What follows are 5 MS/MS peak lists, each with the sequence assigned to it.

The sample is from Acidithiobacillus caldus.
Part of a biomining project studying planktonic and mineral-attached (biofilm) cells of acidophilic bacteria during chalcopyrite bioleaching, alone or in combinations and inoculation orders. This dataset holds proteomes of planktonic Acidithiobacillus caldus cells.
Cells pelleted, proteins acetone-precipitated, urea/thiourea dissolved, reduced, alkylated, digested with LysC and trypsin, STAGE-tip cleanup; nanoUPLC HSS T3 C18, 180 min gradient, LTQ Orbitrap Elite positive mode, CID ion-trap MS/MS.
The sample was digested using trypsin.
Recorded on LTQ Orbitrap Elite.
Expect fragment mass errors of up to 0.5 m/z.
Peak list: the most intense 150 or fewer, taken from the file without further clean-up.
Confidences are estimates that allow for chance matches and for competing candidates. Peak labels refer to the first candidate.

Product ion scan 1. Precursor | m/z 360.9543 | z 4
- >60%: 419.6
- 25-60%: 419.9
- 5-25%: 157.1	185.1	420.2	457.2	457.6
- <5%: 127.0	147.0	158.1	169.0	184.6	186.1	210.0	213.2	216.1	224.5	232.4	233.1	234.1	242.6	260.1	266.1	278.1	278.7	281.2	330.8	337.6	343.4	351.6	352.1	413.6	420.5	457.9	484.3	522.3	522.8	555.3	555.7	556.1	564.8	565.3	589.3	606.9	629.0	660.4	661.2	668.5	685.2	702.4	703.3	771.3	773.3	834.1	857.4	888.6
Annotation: 157.1 (a2+), 185.1 (b2+), 413.6 (y11-H2O+++), 419.6 (y11+++), 457.2 (y12+++)
Peptide matches:
* ALGRPDYLASLHK	0.90

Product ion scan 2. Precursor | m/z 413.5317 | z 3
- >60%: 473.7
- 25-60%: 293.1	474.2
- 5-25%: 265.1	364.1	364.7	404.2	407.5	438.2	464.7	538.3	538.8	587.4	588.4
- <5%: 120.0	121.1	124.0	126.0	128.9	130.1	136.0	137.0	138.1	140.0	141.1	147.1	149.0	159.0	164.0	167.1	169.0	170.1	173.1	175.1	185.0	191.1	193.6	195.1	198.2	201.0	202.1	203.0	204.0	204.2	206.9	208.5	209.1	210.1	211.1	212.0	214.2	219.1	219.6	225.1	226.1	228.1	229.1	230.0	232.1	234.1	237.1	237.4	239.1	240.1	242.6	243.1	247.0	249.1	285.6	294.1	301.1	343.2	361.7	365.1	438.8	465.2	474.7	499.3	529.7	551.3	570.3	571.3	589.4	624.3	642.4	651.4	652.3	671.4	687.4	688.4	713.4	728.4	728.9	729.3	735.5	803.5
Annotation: 265.1 (a2+), 293.1 (b2+), 361.7 (b7-H2O++), 364.1 (b3+), 364.7 (y8++), 407.5 (precursor-H2O+++), 438.2 (y9++), 464.7 (y10-H2O++), 473.7 (y10++), 499.3 (y5+), 538.3 (y11++), 570.3 (y6+), 571.3 (y6+ isotope), 728.4 (y8+)
Peptide matches:
* YEAFGTAGHASK	0.99

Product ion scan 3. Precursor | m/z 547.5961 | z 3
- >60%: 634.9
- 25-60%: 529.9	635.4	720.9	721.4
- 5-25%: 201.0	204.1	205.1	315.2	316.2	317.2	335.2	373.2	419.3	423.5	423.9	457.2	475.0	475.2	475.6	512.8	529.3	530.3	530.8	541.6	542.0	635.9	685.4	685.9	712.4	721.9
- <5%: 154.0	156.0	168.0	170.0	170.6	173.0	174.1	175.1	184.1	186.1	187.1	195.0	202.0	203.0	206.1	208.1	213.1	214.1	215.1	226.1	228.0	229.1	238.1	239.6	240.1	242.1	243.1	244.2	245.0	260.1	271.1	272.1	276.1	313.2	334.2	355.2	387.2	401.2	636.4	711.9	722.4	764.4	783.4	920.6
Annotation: 175.1 (y1+), 201.0 (b2+), 272.1 (b3+), 355.2 (b4-H2O+), 373.2 (b4+), 423.5 (y11+++), 530.3 (b10-H2O++), 634.9 (y11++), 685.4 (y12++), 711.9 (y13-H2O++), 720.9 (y13++)
Peptide matches:
* AEATPAHNERTNSSR	0.90

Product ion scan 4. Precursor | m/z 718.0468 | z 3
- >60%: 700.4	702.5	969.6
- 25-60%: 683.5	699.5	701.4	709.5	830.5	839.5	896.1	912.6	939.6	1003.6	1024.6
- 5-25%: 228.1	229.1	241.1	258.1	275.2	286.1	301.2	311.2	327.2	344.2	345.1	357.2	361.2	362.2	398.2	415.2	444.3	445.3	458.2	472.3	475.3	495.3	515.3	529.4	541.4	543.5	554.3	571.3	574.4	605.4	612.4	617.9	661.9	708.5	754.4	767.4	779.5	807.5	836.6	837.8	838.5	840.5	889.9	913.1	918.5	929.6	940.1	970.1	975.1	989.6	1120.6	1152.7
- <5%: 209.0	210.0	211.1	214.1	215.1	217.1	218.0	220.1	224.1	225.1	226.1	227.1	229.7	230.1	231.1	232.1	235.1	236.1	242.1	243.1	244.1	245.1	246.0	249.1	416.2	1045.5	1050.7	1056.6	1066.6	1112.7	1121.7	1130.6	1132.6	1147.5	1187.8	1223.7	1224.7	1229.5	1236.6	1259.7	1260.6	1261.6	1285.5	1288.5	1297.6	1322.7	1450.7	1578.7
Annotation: 215.1 (b2+), 258.1 (y3-NH3+), 275.2 (y3+), 301.2 (a3+), 311.2 (b3-H2O+), 344.2 (y4-H2O+), 362.2 (y4+), 458.2 (y5-NH3+), 475.3 (y5+), 541.4 (b11++ or b5+), 574.4 (y6+), 612.4 (b13++), 661.9 (b14++), 702.5 (y8+), 754.4 (b16++), 830.5 (y9+), 839.5 (b18++), 896.1 (b19++), 912.6 (y20++), 929.6 (y10+), 939.6 (b20++), 969.6 (y21++), 1003.6 (b22++), 1024.6 (b10+), 1152.7 (b12+), 1223.7 (b13+), 1224.7 (b13+ isotope), 1322.7 (b14+)
Peptide matches:
* DVNPDEAVAIGAAVQGAVLSGAK	0.99

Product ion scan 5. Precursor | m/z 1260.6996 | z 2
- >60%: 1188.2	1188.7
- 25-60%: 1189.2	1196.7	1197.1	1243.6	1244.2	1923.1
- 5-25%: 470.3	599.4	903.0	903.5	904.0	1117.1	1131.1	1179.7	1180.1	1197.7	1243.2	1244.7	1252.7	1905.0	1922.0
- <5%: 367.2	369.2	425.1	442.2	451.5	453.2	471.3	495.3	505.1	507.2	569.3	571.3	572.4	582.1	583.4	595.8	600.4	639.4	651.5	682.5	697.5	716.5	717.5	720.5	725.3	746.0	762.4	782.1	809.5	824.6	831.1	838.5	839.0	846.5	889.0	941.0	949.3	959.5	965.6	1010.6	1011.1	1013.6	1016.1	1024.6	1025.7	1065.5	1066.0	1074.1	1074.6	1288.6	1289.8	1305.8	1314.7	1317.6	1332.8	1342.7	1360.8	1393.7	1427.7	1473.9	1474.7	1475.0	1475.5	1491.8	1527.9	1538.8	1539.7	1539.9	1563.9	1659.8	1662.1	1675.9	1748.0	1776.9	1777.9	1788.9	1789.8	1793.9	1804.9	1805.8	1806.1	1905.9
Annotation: 442.2 (a4+), 453.2 (b4-NH3+), 470.3 (b4+), 471.3 (b4+ isotope), 571.3 (a5+), 599.4 (b5+), 600.4 (b5+ isotope), 716.5 (y7+), 903.0 (b17++), 965.6 (b8+), 1013.6 (y11-NH3+), 1024.6 (b20++), 1074.1 (b21++), 1188.7 (b10-H2O+), 1252.7 (precursor-NH3++), 1473.9 (b13-NH3+), 1474.7 (b13-NH3+ isotope), 1675.9 (b16+), 1804.9 (b17+), 1805.8 (b17+ isotope), 1905.0 (y19-NH3+), 1905.9 (y19-NH3+ isotope), 1922.0 (y19+)
Peptide matches:
* RAIEEPLRQIVANAGGEGSVVLNK	0.90